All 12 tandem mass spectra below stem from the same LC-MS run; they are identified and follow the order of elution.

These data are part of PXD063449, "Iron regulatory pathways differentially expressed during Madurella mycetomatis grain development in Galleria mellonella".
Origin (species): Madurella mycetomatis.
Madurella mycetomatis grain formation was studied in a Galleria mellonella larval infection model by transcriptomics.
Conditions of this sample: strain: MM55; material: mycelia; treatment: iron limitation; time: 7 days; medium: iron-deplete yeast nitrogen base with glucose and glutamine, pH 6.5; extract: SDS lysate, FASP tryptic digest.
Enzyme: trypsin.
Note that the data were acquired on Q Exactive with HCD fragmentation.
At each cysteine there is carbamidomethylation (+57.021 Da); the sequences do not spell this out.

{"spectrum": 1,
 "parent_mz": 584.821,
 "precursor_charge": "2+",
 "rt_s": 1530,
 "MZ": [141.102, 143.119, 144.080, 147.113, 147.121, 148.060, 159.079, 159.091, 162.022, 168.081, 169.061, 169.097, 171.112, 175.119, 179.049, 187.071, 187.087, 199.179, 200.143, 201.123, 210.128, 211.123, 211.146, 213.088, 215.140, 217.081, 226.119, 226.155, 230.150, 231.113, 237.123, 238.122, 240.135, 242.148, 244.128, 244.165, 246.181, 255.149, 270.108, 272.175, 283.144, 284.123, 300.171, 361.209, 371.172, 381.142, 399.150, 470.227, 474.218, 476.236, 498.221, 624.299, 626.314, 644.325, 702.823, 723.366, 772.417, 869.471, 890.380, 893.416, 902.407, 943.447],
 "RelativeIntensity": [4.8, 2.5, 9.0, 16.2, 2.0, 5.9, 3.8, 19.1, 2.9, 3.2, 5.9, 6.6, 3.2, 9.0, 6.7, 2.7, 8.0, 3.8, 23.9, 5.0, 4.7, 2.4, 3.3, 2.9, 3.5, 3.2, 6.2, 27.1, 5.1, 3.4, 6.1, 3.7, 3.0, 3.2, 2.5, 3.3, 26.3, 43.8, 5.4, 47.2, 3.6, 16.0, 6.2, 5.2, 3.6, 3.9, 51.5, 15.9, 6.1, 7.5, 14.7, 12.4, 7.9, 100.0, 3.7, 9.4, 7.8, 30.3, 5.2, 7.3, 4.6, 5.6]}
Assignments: 141.102 [PA-CO internal], 147.113 [y1], 159.091 [W immonium], 169.097 [PA internal], 187.071 [AD internal], 211.146 [LP internal], 226.155 [PK internal], 246.181 [y2], 272.175 [a2], 284.123 [PAD internal], 300.171 [b2], 361.209 [y3], 399.150 [PADD internal], 476.236 [y4], 498.221 [PADDV internal], 624.299 [PKPADD internal], 626.314 [y6-H2O], 644.325 [y6], 772.417 [y7], 869.471 [y8]
Peptide: WLPKPADDVK
Estimated confidence: 0.99
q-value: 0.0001; Stretches of unproven order: W1-L2, P5-A6

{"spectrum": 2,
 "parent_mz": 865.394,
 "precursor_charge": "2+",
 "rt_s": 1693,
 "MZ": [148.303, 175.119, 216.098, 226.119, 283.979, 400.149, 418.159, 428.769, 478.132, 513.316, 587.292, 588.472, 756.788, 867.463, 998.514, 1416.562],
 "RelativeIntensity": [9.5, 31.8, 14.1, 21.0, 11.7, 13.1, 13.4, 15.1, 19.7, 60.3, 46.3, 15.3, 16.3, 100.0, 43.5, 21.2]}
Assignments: 175.119 [y1], 216.098 [GSA internal], 226.119 [PQ internal], 400.149 [b5-H2O], 418.159 [b5], 513.316 [y4], 867.463 [y8], 998.514 [y9]
Peptide: SGEGSAQDMPAGEPQLR
Estimated confidence: 0.90
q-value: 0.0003; Stretches of unproven order: S1-S5, A6-D8, P10-E13, P14-L16

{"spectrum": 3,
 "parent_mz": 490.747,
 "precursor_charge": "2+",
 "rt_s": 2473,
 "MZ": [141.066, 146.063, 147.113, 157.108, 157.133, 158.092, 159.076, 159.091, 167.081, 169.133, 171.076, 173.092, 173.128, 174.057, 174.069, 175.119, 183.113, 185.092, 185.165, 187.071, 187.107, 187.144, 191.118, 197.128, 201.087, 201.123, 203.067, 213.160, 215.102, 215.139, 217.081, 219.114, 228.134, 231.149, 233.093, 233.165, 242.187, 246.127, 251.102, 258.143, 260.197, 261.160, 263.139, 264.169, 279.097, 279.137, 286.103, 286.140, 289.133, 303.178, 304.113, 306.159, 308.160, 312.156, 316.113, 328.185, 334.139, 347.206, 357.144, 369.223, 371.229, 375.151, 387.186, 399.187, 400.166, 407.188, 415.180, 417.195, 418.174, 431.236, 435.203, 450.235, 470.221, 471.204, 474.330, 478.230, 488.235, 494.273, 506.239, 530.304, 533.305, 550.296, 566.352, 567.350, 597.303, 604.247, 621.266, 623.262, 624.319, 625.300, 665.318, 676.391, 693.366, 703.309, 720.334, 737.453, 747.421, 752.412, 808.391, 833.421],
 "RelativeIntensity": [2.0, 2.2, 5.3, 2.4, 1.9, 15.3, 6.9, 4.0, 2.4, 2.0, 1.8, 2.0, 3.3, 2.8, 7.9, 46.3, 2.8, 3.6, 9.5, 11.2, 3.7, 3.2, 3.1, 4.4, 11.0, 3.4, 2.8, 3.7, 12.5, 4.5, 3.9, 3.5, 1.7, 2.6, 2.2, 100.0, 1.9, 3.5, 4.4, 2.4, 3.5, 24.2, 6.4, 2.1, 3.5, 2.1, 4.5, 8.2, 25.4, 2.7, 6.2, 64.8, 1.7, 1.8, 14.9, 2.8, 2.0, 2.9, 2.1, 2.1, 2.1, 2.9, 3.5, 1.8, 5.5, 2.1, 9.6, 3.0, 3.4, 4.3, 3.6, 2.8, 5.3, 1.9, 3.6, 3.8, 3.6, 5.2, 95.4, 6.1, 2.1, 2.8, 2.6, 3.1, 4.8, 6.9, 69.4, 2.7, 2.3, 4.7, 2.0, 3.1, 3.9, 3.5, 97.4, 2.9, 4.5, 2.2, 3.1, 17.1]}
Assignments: 157.108 [y1-H2O], 158.092 [y1-NH3], 159.076 [DA-CO internal], 173.092 [AE-CO internal], 175.119 [y1], 185.165 [LV-CO internal], 187.071 [DA internal], 187.107 [VD-CO internal], 201.087 [AE internal], 213.160 [LV internal], 215.102 [VD internal], 233.165 [a2], 261.160 [b2], 286.140 [VDA internal], 289.133 [y2-NH3], 306.159 [y2], 316.113 [DAE internal], 328.185 [LVD internal], 415.180 [VDAE internal], 417.195 [y3-H2O], 418.174 [y3-NH3], 435.203 [y3], 506.239 [y4], 621.266 [y5], 703.309 [y6-NH3], 720.334 [y6], 833.421 [y7]
Peptide: FLVDAEMR
Estimated confidence: 0.99
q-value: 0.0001; Stretches of unproven order: none
Probable second peptide in the scan: KYDAFVASDTLIK [z=3] - 147.113 [y1], 260.197 [y2], 474.330 [y4], 478.230 [b4], 625.300 [b5], 676.391 [y6], 747.421 [y7]

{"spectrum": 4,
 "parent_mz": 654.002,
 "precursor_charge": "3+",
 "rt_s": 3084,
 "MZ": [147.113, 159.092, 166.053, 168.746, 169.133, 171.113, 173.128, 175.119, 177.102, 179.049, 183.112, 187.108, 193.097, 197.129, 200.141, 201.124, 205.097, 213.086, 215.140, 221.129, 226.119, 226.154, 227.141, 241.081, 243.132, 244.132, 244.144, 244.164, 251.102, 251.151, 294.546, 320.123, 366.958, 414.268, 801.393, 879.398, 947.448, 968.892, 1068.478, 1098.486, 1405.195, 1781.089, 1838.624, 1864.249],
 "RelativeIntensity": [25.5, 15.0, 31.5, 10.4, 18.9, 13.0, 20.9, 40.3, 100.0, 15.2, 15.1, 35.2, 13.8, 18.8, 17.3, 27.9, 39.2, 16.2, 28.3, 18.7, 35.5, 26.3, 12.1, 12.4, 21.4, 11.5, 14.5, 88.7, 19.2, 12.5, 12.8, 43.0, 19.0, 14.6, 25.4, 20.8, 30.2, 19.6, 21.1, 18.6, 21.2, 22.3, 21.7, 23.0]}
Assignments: 147.113 [y1], 177.102 [a2], 205.097 [b2], 226.154 [y2-H2O], 227.141 [y2-NH3], 244.164 [y2], 320.123 [b3], 414.268 [y4], 801.393 [y7], 947.448 [b9]
Peptide: GFDVVDKGEVIEEEGLPK
Estimated confidence: 0.90
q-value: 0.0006; Stretches of unproven order: G1-F2, V4-E9, V10-I11, G15-L16

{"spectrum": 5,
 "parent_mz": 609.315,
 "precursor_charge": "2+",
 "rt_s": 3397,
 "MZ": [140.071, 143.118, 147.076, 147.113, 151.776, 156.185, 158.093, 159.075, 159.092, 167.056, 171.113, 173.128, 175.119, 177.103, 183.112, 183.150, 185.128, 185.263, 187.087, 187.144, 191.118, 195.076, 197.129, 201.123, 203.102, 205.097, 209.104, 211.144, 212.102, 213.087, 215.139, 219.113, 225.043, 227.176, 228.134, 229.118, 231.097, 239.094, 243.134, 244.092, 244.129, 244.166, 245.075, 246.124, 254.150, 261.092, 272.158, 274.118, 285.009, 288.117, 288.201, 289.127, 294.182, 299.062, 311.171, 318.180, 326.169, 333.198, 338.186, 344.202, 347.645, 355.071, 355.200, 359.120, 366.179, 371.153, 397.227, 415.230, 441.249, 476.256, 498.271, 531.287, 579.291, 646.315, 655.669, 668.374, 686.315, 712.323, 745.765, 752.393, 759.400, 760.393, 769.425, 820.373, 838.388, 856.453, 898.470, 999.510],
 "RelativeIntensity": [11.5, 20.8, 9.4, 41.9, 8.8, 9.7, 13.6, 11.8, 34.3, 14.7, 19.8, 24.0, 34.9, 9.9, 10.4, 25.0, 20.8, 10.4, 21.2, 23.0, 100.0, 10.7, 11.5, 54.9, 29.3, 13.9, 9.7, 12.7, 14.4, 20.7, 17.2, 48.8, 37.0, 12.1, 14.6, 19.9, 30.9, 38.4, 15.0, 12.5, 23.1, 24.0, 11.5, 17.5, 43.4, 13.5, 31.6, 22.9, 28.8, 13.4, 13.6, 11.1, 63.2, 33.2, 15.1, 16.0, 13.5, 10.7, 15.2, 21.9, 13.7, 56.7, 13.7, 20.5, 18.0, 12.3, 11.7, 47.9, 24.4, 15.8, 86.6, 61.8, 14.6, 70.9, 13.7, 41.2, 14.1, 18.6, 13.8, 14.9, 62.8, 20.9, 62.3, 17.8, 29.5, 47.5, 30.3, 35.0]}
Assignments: 147.113 [y1], 191.118 [a2], 219.113 [b2], 228.134 [GIG internal], 254.150 [TGI-H2O internal], 272.158 [TGI internal], 288.117 [ETG internal], 294.182 [y2], 318.180 [IGF internal], 441.249 [y3], 498.271 [y4], 668.374 [y6], 752.393 [y7-NH3], 769.425 [y7], 898.470 [y8], 999.510 [y9]
Peptide: FATETGIGFFK
Estimated confidence: 0.99
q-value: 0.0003; Stretches of unproven order: F1-A2, G6-I7

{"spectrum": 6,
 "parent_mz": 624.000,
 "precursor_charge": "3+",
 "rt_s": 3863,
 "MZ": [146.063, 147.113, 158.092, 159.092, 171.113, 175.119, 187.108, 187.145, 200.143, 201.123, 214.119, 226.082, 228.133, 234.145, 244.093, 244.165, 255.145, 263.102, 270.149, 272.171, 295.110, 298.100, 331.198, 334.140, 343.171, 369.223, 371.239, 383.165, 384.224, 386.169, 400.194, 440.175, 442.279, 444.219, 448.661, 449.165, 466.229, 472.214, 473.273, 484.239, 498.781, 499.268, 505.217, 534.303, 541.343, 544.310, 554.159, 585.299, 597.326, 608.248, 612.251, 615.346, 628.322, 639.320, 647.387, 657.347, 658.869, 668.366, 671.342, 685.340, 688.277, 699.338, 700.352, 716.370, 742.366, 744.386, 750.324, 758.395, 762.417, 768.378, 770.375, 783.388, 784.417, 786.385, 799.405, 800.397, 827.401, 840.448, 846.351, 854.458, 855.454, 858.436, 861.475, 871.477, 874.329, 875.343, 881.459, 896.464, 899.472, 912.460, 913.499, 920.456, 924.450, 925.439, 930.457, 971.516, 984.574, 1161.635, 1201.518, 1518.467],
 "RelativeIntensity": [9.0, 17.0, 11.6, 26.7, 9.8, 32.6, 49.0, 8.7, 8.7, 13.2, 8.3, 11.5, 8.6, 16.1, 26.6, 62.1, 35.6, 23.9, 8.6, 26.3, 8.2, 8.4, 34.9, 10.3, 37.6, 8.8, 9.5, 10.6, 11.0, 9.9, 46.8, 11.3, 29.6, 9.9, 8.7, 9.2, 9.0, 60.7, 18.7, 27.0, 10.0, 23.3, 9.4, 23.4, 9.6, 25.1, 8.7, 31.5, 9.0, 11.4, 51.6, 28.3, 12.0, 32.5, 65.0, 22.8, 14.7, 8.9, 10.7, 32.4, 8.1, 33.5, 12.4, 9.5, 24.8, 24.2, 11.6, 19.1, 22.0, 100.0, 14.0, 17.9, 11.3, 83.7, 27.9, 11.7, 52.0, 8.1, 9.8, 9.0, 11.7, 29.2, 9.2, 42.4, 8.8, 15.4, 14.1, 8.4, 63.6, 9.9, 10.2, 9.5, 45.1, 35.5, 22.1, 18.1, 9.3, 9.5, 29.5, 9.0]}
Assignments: 147.113 [y1], 159.092 [W immonium], 214.119 [AAA internal], 228.133 [y5-H2O²⁺], 244.165 [y2], 331.198 [y3], 343.171 [b5²⁺], 383.165 [b3-NH3], 384.224 [y4-H2O], 386.169 [NEAA internal], 400.194 [b3], 473.273 [y5], 499.268 [b4], 544.310 [y6], 615.346 [y7], 628.322 [b10²⁺], 657.347 [a5], 685.340 [b5], 744.386 [y8], 758.395 [a6], 768.378 [b6-H2O], 784.417 [y15-H2O²⁺], 786.385 [b6], 858.436 [y9], 871.477 [a7], 881.459 [b7-H2O], 899.472 [b7], 971.516 [y10]
Peptide: RQDVWTIINEAAAASPK
Estimated confidence: 0.99
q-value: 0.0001; Stretches of unproven order: R1-D3

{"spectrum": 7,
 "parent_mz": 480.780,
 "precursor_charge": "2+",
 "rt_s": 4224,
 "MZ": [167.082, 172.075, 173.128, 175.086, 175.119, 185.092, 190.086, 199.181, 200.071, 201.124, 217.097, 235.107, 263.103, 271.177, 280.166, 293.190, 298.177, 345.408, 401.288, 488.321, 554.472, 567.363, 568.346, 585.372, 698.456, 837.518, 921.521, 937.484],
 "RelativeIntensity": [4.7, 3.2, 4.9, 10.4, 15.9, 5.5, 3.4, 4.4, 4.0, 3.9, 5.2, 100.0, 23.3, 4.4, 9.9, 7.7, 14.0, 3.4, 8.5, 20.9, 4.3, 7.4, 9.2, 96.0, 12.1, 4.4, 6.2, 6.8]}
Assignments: 167.082 [PS-H2O internal], 173.128 [SL-CO internal], 175.119 [y1], 185.092 [PS internal], 201.124 [SL internal], 235.107 [a2], 263.103 [b2], 271.177 [y2-NH3], 280.166 [LPS-H2O internal], 293.190 [y5²⁺], 298.177 [LPS internal], 401.288 [y3], 488.321 [y4], 567.363 [y5-H2O], 568.346 [y5-NH3], 585.372 [y5], 698.456 [y6]
Peptide: DFLPSLLR
Estimated confidence: 0.99
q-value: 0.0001; Stretches of unproven order: D1-F2

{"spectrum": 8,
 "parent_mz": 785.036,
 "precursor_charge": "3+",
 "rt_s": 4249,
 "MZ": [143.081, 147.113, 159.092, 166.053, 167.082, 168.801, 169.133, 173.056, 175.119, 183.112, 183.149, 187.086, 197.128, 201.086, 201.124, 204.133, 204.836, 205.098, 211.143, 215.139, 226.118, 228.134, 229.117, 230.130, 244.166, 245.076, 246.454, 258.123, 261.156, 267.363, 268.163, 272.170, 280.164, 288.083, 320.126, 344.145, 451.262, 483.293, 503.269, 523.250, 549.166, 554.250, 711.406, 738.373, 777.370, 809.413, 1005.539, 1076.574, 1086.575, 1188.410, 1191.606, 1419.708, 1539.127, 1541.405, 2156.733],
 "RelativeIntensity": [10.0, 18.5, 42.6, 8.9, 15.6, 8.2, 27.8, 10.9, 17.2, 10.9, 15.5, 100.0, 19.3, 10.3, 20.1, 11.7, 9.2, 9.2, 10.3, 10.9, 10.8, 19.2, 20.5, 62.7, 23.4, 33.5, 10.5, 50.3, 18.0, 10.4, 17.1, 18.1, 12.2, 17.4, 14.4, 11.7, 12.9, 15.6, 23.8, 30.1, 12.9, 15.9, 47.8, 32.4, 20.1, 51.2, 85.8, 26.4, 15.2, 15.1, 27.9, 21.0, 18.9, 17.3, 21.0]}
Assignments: 147.113 [y1], 159.092 [W immonium], 169.133 [PV-CO internal], 173.056 [GD internal], 197.128 [PV internal], 201.124 [LD-CO internal], 204.133 [y2], 205.098 [FG internal], 229.117 [LD internal], 230.130 [a2], 245.076 [DE internal], 258.123 [b2], 261.156 [y3], 268.163 [APV internal], 288.083 [GDD internal], 320.126 [FGD internal], 344.145 [DLD internal], 483.293 [PVASK internal], 503.269 [y10²⁺], 523.250 [y5], 738.373 [y7], 809.413 [y8], 1005.539 [y10], 1076.574 [y11], 1191.606 [y12], 1419.708 [y14]
Peptide: AWFGDDELDLDAPVASKFDGGK
Estimated confidence: 0.99
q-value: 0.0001; Stretches of unproven order: A1-W2, F3-L8, D9-L10, P13-V14, S16-K17, F18-D19

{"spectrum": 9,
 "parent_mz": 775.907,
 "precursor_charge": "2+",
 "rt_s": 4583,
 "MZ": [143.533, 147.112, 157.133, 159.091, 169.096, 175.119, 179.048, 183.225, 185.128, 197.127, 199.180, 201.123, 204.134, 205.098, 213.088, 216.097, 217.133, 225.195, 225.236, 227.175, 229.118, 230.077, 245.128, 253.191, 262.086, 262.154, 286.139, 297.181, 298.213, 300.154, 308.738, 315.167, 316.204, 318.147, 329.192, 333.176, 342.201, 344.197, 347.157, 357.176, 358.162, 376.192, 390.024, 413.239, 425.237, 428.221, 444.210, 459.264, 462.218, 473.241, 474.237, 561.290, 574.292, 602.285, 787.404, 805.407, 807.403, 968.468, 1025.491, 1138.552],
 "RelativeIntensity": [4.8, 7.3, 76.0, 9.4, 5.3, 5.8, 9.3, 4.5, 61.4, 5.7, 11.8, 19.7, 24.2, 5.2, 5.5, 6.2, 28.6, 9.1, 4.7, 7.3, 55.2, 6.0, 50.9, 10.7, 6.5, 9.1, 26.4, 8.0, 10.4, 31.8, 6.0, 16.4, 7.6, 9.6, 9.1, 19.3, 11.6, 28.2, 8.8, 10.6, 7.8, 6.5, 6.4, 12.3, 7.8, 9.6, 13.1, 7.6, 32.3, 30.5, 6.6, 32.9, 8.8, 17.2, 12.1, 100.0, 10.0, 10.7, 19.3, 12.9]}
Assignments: 147.112 [y1], 157.133 [a2], 185.128 [b2], 199.180 [LI-CO internal], 201.123 [ID-CO internal], 204.134 [y2], 217.133 [PF-CO internal], 227.175 [LI internal], 229.118 [ID internal], 245.128 [PF internal], 286.139 [DLG internal], 298.213 [b3], 315.167 [y3-H2O], 333.176 [y3], 342.201 [LID internal], 344.197 [PFV internal], 358.162 [VEE internal], 413.239 [b4], 444.210 [y4-H2O], 462.218 [y4], 473.241 [PFVE internal], 561.290 [y5], 602.285 [PFVEE internal], 787.404 [y7-H2O], 805.407 [y7], 968.468 [y8], 1025.491 [y9]
Peptide: ALIDLGYPFVEEGK
Estimated confidence: 0.99
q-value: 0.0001; Stretches of unproven order: A1-L2, P8-F9

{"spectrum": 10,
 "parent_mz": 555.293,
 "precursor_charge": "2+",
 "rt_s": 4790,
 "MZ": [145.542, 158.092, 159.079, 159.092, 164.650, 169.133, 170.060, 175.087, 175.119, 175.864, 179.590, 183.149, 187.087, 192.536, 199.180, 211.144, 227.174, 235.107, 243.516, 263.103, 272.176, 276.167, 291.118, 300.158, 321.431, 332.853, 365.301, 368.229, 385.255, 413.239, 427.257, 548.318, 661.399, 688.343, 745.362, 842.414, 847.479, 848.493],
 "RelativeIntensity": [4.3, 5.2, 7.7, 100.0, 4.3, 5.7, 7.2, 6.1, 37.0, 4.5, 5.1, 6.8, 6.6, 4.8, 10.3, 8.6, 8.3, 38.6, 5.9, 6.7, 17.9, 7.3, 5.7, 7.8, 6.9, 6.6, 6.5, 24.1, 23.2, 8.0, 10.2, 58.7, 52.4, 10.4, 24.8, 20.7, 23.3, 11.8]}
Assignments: 158.092 [y1-NH3], 159.092 [W immonium], 175.119 [y1], 183.149 [PL-CO internal], 211.144 [PL internal], 235.107 [a2], 263.103 [b2], 368.229 [y3-NH3], 385.255 [y3], 548.318 [y4], 661.399 [y5], 847.479 [y6]
Peptide: DFWIYPLR
Estimated confidence: 0.99
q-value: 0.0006; Stretches of unproven order: D1-F2, P6-L7

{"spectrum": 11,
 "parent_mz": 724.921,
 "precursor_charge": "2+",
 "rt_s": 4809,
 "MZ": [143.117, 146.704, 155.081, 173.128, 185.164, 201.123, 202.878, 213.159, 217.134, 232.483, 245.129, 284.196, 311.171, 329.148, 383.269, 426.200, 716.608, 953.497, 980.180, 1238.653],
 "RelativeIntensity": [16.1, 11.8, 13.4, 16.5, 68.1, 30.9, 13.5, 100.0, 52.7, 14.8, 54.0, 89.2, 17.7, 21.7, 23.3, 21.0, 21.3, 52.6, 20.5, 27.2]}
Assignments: 173.128 [SL-CO internal], 185.164 [a2], 201.123 [SL internal], 213.159 [b2], 284.196 [b3], 383.269 [b4], 953.497 [y9]
Peptide: LVAVIGSSLDSLFK
Estimated confidence: 0.90
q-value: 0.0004; Stretches of unproven order: L1-V2, G6-K14

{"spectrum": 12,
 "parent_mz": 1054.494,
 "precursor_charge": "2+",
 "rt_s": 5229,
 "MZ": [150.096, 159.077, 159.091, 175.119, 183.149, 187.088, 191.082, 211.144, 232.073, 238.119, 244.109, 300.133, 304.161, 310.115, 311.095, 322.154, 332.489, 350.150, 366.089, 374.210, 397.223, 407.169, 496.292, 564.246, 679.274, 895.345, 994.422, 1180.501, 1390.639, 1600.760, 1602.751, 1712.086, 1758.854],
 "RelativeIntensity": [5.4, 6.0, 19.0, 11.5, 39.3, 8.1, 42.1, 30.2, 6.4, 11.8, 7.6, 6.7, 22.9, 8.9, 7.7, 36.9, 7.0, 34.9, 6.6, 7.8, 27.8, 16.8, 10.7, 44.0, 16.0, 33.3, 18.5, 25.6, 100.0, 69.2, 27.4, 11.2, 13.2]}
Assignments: 159.077 [GT internal], 159.091 [W immonium], 175.119 [y1], 183.149 [PI-CO internal], 211.144 [PI internal], 244.109 [WG internal], 304.161 [y2], 322.154 [a2], 350.150 [b2], 397.223 [PLW internal], 407.169 [b3], 496.292 [PLWV internal], 564.246 [y4], 679.274 [y5], 895.345 [y7], 994.422 [y8], 1180.501 [y9], 1390.639 [y11], 1600.760 [y13], 1758.854 [y15]
Peptide: YWGTPIPLWVSEDMEER
Estimated confidence: 0.99
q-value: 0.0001; Stretches of unproven order: Y1-W2, P5-I6, P7-L8, S11-E12, M14-E15